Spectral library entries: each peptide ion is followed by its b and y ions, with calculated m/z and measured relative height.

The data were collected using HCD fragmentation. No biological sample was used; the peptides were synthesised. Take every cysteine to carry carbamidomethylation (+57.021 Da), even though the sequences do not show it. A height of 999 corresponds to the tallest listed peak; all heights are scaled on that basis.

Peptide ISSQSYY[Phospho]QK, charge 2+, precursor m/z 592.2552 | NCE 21
147.113[120] <y1>
201.123[699] <b2>
275.171[60] <y2>
288.155[60] <b3>
416.214[280] <b4>
448.681[80] <y6++>
492.197[999] <y7++>
503.246[80] <b5>
518.201[340] <y3>
535.713[529] <y8++>
666.309[70] <b6>
681.264[340] <y4>
768.296[989] <y5>
896.355[110] <y6>
909.339[20] <b7>
983.387[969] <y7>
1037.398[70] <b8>
1070.419[729] <y8>

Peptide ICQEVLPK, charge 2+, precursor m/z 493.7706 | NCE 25
147.113[60] <y1>
244.166[539] <y2>
274.122[509] <b2>
357.250[160] <y3>
402.181[50] <b3>
437.229[699] <y7++>
456.318[70] <y4>
531.223[60] <b4>
585.361[160] <y5>
630.292[190] <b5>
713.419[999] <y6>
743.376[100] <b6>
840.428[10] <b7>
873.450[759] <y7>

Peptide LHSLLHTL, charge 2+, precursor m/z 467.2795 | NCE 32
132.102[120] <y1>
233.150[260] <y2>
251.150[999] <b2>
338.182[130] <b3>
342.208[20] <y6++>
351.208[150] <b6++>
370.208[290] <y3>
401.732[609] <b7++>
410.737[360] <y7++>
451.266[410] <b4>
483.293[50] <y4>
564.350[180] <b5>
596.377[40] <y5>
683.409[310] <y6>
701.409[30] <b6>
802.457[40] <b7>
820.468[50] <y7>

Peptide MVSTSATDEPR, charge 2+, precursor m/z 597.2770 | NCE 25
175.119[10] <y1>
231.116[420] <b2>
272.172[100] <y2>
318.148[90] <b3>
419.196[20] <b4>
482.223[70] <y9++>
506.228[20] <b5>
516.241[60] <y4>
531.757[30] <y10++>
577.265[20] <b6>
617.289[170] <y5>
688.326[180] <y6>
775.358[280] <y7>
876.406[180] <y8>
963.438[999] <y9>
1062.506[60] <y10>